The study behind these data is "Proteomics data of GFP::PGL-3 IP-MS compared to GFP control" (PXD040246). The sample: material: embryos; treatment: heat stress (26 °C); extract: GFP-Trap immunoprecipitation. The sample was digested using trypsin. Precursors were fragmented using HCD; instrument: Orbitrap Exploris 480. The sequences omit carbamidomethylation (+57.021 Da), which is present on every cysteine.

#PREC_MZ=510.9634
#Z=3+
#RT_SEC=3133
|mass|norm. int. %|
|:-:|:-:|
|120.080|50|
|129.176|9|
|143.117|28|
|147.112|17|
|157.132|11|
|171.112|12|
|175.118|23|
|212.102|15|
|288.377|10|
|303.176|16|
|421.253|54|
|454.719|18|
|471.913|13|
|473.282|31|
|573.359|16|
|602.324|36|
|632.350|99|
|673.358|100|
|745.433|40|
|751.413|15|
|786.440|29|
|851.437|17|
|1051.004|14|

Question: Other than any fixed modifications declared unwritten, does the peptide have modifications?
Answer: Negative.

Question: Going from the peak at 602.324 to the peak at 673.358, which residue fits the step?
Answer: It works out to 71.034, which fits alanine (A) (residue mass 71.037).

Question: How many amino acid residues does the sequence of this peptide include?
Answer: Length: 15 residues.

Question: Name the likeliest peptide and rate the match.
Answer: HGLIPNLLAEGIGAR
Confidence: almost certain, 99%
Competing matches: none

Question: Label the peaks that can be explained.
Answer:
int(GL-CO) 143.12
int(GL) 171.11
y1 175.12
int(PN) 212.10
y3 303.18
b4 421.25
y5 473.28
y6 602.32
b6 632.35
y7 673.36
b7 745.43
y8 786.44

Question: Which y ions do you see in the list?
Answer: y1, y3, y5, y6, y7 and y8.

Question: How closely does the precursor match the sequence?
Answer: Taking 510.9632 as the calculated m/z, the error equals +0.4 ppm.

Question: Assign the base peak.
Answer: That peak, m/z 673.358, is y7: the last 7 residues (AEGIGAR), charge 1+.

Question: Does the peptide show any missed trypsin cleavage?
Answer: None present.